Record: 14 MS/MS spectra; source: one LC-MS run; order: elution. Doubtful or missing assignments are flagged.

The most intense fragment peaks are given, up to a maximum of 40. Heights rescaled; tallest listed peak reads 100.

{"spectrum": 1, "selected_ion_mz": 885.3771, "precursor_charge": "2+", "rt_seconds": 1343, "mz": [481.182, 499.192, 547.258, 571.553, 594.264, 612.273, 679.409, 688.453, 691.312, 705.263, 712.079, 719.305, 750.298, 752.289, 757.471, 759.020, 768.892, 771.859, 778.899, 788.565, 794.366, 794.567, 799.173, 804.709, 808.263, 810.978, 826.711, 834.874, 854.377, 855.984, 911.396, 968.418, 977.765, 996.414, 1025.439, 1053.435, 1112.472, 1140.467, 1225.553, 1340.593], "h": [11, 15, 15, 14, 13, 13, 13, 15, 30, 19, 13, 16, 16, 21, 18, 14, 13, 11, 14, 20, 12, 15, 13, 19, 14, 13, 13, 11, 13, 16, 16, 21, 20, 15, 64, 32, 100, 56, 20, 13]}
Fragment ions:
ion	m/z
y7+	547.258
y9+ +GS	691.312
y10+ +Y	854.377
y11+ +G	911.396
y12+ +G	968.418
y13+ +G	1025.439
y14+ +S[Formyl]	1140.467
y16+ +SI	1340.593
y18-NH3++	719.305
b8-H2O+	499.192
b9-H2O+	612.273
Proposed peptide: GGSGGGGSIS[Formyl]GGGYGSGGGSGGR
Certainty: outside chance
Close rivals: GGSGGGGS[Formyl]ISGGGYGSGGGSGGR (outside chance); [Formyl]-GGSGGGGSISGGGYGSGGGSGGR (outside chance)

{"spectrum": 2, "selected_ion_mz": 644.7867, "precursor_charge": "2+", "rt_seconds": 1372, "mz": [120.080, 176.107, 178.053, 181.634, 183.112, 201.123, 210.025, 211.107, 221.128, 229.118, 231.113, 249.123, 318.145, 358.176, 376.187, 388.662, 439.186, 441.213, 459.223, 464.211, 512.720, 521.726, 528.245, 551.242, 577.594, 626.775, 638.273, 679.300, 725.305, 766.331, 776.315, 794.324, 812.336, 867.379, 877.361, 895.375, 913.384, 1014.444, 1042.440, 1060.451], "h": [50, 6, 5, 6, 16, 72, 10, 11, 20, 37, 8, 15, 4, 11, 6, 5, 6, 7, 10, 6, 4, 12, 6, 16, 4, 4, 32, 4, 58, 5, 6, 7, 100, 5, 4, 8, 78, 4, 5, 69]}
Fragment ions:
ion	m/z
y4+	464.211
y5+ +S	551.242
y6+ +S	638.273
y7+ +S	725.305
y8+ +S	812.336
y9+ +T	913.384
y10+ +F	1060.451
b2+ +EV	229.118
b3+ +F	376.187
y8-H2O+	794.324
y9-H2O+	895.375
y10-H2O+	1042.440
y10-H2O++	521.726
b2-H2O+	211.107
b3-H2O+	358.176
b4-H2O+	459.223
a2+	201.123
internal FT-CO	221.128
internal FT-H2O	231.113
internal FT	249.123
immonium F	120.080
Proposed peptide: EVFTSSSSSSS[Formyl]R
Certainty: outside chance
Close rivals: EVFTSSSSS[Formyl]SSR (outside chance); EVFTSSSSSS[Formyl]SR (outside chance)

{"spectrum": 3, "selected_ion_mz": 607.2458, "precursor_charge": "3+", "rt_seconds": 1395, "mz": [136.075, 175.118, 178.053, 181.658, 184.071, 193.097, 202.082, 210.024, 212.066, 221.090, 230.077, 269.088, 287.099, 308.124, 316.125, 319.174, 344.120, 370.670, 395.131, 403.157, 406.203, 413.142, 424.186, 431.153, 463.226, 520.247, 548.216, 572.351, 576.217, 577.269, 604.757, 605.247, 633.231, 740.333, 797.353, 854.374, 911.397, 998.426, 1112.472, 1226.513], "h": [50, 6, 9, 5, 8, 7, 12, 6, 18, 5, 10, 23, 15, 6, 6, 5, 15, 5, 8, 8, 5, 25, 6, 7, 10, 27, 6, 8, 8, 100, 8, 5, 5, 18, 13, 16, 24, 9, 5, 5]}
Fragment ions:
ion	m/z
y1+ +R	175.118
y3+ +GS	319.174
y4+ +S	406.203
y5+ +G	463.226
y6+ +G	520.247
y7+ +G	577.269
y8+ +Y	740.333
y8++	370.670
y9+ +G	797.353
y10+ +G	854.374
y11+ +G	911.397
y12+ +S	998.426
y14+ +GG	1112.472
y16+ +GG	1226.513
b3+ +[Formyl]-GGS	230.077
b4+ +G	287.099
b5+ +G	344.120
b6+ +S	431.153
y16-H2O++	604.757
y16-NH3++	605.247
b3-H2O+	212.066
b4-H2O+	269.088
b6-H2O+	413.142
b8-H2O+	633.231
a3+	202.082
a5+	316.125
a6+	403.157
internal GSY	308.124
immonium Y	136.075
Proposed peptide: [Formyl]-GGSGGSYGGGGSGGGYGGGSGSR
Certainty: probable
Close rivals: -
Calculated mass: 1818.7153 Da
Share of listed intensity explained: 86%
Backbone bonds with an ion: 17 of 22

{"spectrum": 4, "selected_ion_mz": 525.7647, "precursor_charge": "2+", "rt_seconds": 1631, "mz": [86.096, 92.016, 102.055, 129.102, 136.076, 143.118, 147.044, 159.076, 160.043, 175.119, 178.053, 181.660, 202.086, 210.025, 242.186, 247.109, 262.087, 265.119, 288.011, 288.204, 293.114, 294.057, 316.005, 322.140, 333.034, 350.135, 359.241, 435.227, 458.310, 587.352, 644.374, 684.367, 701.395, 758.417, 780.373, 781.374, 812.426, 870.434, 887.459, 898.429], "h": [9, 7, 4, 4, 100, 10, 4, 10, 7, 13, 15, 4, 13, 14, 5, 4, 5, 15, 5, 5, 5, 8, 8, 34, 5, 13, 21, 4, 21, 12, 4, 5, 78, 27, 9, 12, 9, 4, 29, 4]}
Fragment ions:
ion	m/z
y1+ +R	175.119
y2+ +L	288.204
y3+ +A	359.241
y4+ +V	458.310
y5+ +E	587.352
y6+ +N	701.395
y7+ +E[Carbamidomethyl]	887.459
b2+ +YE[Carbamidomethyl]	350.135
y6-NH3+	684.367
y7-NH3+	870.434
y7-H2O++	435.227
a2+	322.140
immonium L/I	86.096
immonium E	102.055
immonium Y	136.076
Proposed peptide: YE[Carbamidomethyl]NEVALR
Certainty: favoured
Close rivals: -

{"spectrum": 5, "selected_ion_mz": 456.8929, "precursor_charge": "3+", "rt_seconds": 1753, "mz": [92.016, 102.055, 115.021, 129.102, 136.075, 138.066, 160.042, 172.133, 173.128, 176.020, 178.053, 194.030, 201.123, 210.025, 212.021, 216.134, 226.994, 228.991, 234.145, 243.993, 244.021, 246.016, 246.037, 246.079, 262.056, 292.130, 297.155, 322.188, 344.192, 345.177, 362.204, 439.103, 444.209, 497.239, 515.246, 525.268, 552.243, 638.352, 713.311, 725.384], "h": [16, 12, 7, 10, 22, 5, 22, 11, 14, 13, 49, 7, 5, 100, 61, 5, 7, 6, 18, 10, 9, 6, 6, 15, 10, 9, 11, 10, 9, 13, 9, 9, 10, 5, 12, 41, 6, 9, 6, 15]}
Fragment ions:
ion	m/z
y2+ +SK	234.145
y3+ +Q	362.204
y4+ +Y	525.268
y5+ +L	638.352
y6+ +S	725.384
b4+	444.209
b5+ +A	515.246
y1-H2O+	129.102
y3-H2O+	344.192
y3-NH3+	345.177
b3-H2O+	297.155
b5-H2O+	497.239
b7-H2O+	713.311
a2+	216.134
immonium E	102.055
immonium Y	136.075
Proposed peptide: [Formyl]-SKAEAESLYQSK
Certainty: favoured
Close rivals: S[Formyl]KAEAESLYQSK (outside chance)

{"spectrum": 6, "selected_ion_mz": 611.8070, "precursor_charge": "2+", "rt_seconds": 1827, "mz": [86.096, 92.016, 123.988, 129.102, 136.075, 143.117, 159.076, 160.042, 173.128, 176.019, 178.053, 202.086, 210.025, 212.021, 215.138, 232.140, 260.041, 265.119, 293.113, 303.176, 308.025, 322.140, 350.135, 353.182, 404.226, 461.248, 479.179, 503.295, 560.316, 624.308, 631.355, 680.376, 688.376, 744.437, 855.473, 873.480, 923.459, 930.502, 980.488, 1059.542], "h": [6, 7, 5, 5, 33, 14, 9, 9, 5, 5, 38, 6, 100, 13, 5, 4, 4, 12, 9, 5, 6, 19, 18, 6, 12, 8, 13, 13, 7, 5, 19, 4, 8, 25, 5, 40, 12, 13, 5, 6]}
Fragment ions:
ion	m/z
y2+ +GR	232.140
y3+ +A	303.176
y4+ +T	404.226
y5+ +V	503.295
y6+ +Q	631.355
y7+ +L	744.437
y8+ +E	873.480
y9+ +E[Carbamidomethyl]	1059.542
b2+ +YE[Carbamidomethyl]	350.135
b3+ +E	479.179
y8-H2O+	855.473
a2+	322.140
immonium L/I	86.096
immonium Y	136.075
Proposed peptide: YE[Carbamidomethyl]ELQVTAGR
Certainty: favoured
Close rivals: [Carbamidomethyl]-YEELQVTAGR (outside chance)

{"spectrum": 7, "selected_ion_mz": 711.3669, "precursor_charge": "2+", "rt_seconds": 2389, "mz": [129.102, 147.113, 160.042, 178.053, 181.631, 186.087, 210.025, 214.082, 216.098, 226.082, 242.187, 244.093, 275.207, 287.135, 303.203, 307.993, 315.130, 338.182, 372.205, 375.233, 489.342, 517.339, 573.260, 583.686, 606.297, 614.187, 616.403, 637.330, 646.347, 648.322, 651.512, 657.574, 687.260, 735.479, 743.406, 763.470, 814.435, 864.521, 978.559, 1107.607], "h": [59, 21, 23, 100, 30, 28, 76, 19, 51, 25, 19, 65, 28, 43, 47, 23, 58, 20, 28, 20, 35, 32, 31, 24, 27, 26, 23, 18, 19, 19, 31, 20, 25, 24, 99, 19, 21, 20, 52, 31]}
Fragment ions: no ion series assigned
Proposed peptide: unidentified

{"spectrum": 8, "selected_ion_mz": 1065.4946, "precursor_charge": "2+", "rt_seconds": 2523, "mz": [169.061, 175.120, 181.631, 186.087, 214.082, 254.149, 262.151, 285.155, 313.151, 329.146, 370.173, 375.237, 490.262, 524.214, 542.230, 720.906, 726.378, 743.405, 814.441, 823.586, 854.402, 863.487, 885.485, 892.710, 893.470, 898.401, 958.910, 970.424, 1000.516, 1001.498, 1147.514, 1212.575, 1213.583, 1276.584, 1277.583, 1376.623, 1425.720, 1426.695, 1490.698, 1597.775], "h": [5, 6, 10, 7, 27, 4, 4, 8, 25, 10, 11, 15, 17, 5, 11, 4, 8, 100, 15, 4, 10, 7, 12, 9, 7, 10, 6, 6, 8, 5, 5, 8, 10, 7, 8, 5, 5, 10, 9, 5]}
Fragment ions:
ion	m/z
y1+ +R	175.120
y2+ +S	262.151
y3+ +L	375.237
y4+ +D	490.262
y7+ +PGV	743.405
y8+ +A	814.441
y9+ +A	885.485
y10+ +D	1000.516
y12+ +EM[Oxidation]	1276.584
b2+ +[Formyl]-GQ	214.082
b3+ +V	313.151
b4+ +G	370.173
b9+	854.402
y7-NH3+	726.378
b6-H2O+	524.214
a2+	186.087
a3+	285.155
internal PGV	254.149
internal DVN	329.146
y12+ 13C	1277.583
Proposed peptide: [Formyl]-GQVGGDVNVEM[Oxidation]DAAPGVDLSR
Certainty: probable
Close rivals: -
Calculated mass: 2128.9695 Da
Share of listed intensity explained: 68%
Backbone bonds with an ion: 12 of 20

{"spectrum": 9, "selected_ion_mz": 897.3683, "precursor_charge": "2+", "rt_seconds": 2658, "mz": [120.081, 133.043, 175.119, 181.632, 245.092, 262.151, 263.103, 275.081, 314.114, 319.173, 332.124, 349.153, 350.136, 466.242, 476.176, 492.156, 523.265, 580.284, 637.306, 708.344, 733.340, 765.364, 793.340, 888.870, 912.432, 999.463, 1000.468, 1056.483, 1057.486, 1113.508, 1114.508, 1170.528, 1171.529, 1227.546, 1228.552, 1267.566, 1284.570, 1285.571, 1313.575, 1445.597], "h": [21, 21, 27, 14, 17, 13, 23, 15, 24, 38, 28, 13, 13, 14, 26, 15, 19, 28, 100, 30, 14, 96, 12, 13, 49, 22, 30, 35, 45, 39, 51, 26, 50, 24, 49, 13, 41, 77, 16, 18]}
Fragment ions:
ion	m/z
y1+ +R	175.119
y2+ +S	262.151
y3+ +G	319.173
y4+ +F	466.242
y5+ +G	523.265
y6+ +G	580.284
y7+ +G	637.306
y8+ +A	708.344
y9+ +G	765.364
y10+ +F	912.432
y11+ +S	999.463
y12+ +G	1056.483
y13+ +G	1113.508
y14+ +G	1170.528
y15+ +G	1227.546
y16+ +G	1284.570
b2+ +[Formyl]-FS	263.103
b3+ +S	350.136
b2-H2O+	245.092
b3-H2O+	332.124
b4-H2O+	492.156
internal C[Carbamidomethyl]GG	275.081
internal GGSF	349.153
immonium F	120.081
immonium C(cam)	133.043
y12+ 13C	1057.486
y13+ 13C	1114.508
Proposed peptide: [Formyl]-FSSC[Carbamidomethyl]GGGGGSFGAGGGFGSR
Certainty: favoured
Close rivals: FS[Formyl]SC[Carbamidomethyl]GGGGGSFGAGGGFGSR (outside chance)

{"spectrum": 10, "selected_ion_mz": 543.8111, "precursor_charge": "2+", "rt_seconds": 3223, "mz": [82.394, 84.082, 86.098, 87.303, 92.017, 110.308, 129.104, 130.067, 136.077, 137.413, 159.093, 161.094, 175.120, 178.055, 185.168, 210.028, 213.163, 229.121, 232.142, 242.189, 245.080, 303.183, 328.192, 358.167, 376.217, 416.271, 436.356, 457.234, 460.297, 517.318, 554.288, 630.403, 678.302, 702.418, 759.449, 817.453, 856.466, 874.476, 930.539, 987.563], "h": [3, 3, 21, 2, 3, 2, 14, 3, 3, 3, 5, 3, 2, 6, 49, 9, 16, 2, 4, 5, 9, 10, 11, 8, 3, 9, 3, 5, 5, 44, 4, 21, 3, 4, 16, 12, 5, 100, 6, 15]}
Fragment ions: no ion series assigned
Proposed peptide: not identified

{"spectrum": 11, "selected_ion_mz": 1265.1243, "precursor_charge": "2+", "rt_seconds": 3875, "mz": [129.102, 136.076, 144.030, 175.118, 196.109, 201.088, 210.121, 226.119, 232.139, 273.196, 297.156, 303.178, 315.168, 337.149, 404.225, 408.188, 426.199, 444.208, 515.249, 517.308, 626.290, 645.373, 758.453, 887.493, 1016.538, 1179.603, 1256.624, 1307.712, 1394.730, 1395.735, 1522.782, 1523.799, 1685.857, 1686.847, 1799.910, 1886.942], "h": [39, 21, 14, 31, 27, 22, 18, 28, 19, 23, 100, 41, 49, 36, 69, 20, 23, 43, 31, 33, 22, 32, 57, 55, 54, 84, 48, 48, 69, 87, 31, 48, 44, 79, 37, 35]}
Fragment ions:
ion	m/z
y1+ +R	175.118
y2+ +G	232.139
y3+ +A	303.178
y4+ +T	404.225
y5+ +I	517.308
y6+ +Q	645.373
y7+ +L	758.453
y8+ +E	887.493
y9+ +E	1016.538
y10+ +Y	1179.603
y11+ +K	1307.712
y12+ +S	1394.730
y13+ +Q	1522.782
y14+ +Y	1685.857
b3+ +[Formyl]-SKA	315.168
b4+ +E	444.208
b5+ +A	515.249
b2-H2O+	226.119
b3-H2O+	297.156
b4-H2O+	426.199
b6-H2O+	626.290
p-NH3++	1256.624
internal AE	201.088
immonium Y	136.076
y12+ 13C	1395.735
y13+ 13C	1523.799
y14+ 13C	1686.847
Proposed peptide: [Formyl]-SKAEAESLYQSKYEELQITAGR
Certainty: favoured
Close rivals: SK[Formyl]AEAESLYQSKYEELQITAGR (outside chance)

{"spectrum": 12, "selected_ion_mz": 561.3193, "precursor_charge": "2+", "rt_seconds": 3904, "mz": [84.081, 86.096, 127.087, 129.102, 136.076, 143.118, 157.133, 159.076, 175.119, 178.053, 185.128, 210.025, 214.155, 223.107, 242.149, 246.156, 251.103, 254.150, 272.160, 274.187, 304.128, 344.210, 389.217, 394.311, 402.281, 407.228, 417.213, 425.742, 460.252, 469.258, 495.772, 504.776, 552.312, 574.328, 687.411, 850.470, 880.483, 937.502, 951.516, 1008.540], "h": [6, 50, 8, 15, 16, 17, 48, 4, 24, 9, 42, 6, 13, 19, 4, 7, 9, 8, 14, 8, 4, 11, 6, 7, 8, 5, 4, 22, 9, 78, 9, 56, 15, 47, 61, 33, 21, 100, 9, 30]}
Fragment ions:
ion	m/z
y1+ +R	175.119
y2+ +V	274.187
y3+ +K	402.281
y4+ +D[Carbamidomethyl]	574.328
y5+ +L	687.411
y5++	344.210
y6+ +Y	850.470
y6++	425.742
y7+ +S	937.502
y7++	469.258
y8+ +A	1008.540
y8++	504.776
b2+ +LA	185.128
b3+ +S	272.160
y7-H2O++	460.252
y8-H2O++	495.772
b3-H2O+	254.150
b4-H2O+	417.213
a2+	157.133
p-H2O++	552.312
internal AS	159.076
internal SY-CO	223.107
internal SY	251.103
immonium K-NH3	84.081
immonium L/I	86.096
immonium Y	136.076
Proposed peptide: LASYLD[Carbamidomethyl]KVR
Certainty: favoured
Close rivals: -

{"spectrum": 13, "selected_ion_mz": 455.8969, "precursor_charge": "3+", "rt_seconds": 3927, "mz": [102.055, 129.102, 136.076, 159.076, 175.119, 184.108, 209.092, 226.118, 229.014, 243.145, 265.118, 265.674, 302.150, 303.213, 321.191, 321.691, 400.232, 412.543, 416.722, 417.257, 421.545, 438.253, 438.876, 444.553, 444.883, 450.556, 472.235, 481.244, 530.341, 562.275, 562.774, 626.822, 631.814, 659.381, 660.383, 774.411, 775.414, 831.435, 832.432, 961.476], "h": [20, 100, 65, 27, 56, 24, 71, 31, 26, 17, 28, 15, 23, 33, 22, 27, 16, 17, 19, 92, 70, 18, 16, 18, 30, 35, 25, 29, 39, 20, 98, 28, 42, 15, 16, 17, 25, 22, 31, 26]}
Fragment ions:
ion	m/z
y1+ +R	175.119
y2+ +K	303.213
y3+ +N	417.257
y4+ +I	530.341
y4++	265.674
y5+ +E	659.381
y6+ +D	774.411
y8++ +YE[Carbamidomethyl]	562.275
b2+ +NK	243.145
y3-NH3+	400.232
y5-H2O++	321.191
b2-NH3+	226.118
immonium E	102.055
immonium Y	136.076
Proposed peptide: NKYE[Carbamidomethyl]DEINKR
Certainty: uncertain
Close rivals: NKYED[Carbamidomethyl]EINKR (outside chance)

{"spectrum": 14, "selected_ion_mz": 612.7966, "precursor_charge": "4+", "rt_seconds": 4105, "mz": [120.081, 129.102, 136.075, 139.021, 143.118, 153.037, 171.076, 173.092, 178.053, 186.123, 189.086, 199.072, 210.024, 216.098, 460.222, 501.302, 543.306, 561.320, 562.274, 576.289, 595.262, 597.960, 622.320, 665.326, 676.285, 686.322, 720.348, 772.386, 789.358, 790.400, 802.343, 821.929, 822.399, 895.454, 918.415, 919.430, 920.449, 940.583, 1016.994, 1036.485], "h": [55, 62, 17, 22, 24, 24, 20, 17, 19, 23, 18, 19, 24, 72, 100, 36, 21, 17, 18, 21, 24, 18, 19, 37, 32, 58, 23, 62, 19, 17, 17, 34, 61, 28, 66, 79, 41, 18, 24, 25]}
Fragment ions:
ion	m/z
y6+	686.322
y11++	665.326
y13++ +TI	772.386
y14++ +V	821.929
y15++ +F	895.454
y17++ +NE	1016.994
b2+ +TN	216.098
y1-H2O+	129.102
y6-CH4SO+	622.320
b2-NH3+	199.072
immonium F	120.081
immonium Y	136.075
Proposed peptide: TNAENEFVTIK[Carboxymethyl]KDVDGAYM[Oxidation]TK
Certainty: outside chance
Close rivals: TNAENEFVTIKK[Carboxymethyl]DVDGAYM[Oxidation]TK (outside chance)

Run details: The sample under study is from Mus musculus. Sample conditions: material: keratinocytes; genotype: Cre-inducible TurboID-MAP3K1 transgenic. For digestion, trypsin was used. Instrument and fragmentation method: Orbitrap Eclipse, HCD.